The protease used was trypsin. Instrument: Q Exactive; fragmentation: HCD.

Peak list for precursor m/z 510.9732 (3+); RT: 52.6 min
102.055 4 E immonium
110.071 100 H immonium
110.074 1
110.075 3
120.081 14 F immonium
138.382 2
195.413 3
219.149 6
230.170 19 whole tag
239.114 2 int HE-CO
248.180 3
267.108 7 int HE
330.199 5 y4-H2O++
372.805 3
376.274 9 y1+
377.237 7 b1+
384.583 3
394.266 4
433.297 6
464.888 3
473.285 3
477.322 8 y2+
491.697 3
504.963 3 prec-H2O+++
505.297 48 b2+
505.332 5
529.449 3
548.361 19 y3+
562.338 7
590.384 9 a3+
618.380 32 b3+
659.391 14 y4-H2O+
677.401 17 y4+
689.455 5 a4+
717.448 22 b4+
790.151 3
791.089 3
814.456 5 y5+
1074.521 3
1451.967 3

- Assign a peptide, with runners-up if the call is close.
  (tmt)-FQIVHEATK(tmt)
Conf.: 0.99

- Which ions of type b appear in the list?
  b1, b2, b3 and b4.

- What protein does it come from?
  Glucosidase alpha, neutral C (GANC, G1T0T2), residues 59 to 67.

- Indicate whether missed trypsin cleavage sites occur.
  It has none.